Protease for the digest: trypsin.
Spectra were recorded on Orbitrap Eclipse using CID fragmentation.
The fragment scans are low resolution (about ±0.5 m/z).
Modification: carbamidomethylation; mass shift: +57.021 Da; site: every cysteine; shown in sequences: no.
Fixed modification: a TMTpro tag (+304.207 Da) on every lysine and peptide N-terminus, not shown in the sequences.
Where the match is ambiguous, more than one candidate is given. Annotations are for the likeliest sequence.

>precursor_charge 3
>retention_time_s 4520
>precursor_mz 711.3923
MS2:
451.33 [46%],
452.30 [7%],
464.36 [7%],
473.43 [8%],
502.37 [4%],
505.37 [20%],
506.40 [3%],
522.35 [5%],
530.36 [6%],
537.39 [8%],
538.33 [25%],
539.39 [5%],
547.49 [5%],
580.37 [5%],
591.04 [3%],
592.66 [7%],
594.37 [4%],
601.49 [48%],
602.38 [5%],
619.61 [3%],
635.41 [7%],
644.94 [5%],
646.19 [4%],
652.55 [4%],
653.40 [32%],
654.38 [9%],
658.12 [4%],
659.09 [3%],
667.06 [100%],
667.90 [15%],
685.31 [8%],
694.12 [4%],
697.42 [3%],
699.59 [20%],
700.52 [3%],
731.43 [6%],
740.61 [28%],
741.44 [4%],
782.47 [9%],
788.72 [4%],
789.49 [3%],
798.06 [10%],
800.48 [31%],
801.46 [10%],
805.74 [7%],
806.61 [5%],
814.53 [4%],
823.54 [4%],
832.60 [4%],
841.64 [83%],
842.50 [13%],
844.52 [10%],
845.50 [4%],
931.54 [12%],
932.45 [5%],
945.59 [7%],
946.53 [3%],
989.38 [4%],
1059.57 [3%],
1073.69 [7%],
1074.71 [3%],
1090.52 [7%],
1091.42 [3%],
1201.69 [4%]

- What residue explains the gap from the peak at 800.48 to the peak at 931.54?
  Here the gap is 131.06, a match for methionine (M) with its residue mass of 131.04.

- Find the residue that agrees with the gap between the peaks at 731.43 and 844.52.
  Difference 113.09, in line with leucine or isoleucine (L/I) (residue mass 113.08).

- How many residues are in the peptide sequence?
  It has 13 residues.

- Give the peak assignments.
  y1	451.33
y1 isotope	452.30
b2	505.37
b2 isotope	506.40
y6^2+	530.36
y2	538.33
y2 isotope	539.39
y7^2+	594.37
b8^2+	601.49
y3-18	635.41
y8^2+	644.94
y3	653.40
y3 isotope	654.38
b9^2+	667.06
b4	731.43
b10^2+	740.61
y4-18	782.47
b11^2+	798.06
y4	800.48
y4 isotope	801.46
y11^2+	814.53
b12^2+	841.64
b5	844.52
b5 isotope	845.50
y5	931.54
y5 isotope	932.45
b6	945.59
b6 isotope	946.53
y6	1059.57
b7	1073.69
b7 isotope	1074.71
b8	1201.69

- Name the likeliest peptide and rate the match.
    TVPELTQQMFDSK, probability 99%